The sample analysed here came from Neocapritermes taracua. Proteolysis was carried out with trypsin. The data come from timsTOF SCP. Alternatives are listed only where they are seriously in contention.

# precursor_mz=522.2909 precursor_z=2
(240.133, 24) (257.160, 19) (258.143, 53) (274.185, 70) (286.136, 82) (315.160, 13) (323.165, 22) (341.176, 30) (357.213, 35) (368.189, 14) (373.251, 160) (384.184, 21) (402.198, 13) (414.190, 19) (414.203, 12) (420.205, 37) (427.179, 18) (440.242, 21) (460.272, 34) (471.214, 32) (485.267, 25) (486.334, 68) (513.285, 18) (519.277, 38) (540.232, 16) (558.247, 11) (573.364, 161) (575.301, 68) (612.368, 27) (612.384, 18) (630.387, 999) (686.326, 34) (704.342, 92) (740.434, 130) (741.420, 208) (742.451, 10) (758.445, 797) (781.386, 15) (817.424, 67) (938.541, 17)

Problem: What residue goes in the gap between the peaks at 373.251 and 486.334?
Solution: gap=113.083; residue=leucine or isoleucine (L/I); residue mass=113.084

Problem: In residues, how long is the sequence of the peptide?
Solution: A total of 10 residues.

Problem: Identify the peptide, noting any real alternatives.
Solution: DGIQGSIVVR
Confidence in the match: very high

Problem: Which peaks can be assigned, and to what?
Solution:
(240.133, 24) [?] (257.160, 19) [y2-NH3] (258.143, 53) [a3] (274.185, 70) [y2] (286.136, 82) [b3] (315.160, 13) [?] (323.165, 22) [?] (341.176, 30) [?] (357.213, 35) [?] (368.189, 14) [?] (373.251, 160) [y3] (384.184, 21) [?] (402.198, 13) [?] (414.190, 19) [b4] (414.203, 12) [?] (420.205, 37) [?] (427.179, 18) [?] (440.242, 21) [?] (460.272, 34) [?] (471.214, 32) [b5] (485.267, 25) [?] (486.334, 68) [y4] (513.285, 18) [parent-H2O++] (519.277, 38) [?] (540.232, 16) [b6-H2O] (558.247, 11) [b6] (573.364, 161) [y5] (575.301, 68) [?] (612.368, 27) [?] (612.384, 18) [y6-H2O] (630.387, 999) [y6] (686.326, 34) [?] (704.342, 92) [?] (740.434, 130) [y7-H2O] (741.420, 208) [y7-NH3] (742.451, 10) [?] (758.445, 797) [y7] (781.386, 15) [?] (817.424, 67) [?] (938.541, 17) [?]

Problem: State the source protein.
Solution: Laccase BP76 (A0A0S3AND7), residues 191 to 200.

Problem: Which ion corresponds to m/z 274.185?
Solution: You are looking at y2 at m/z 274.185, which corresponds to the last 2 residues (VR), charge 1+.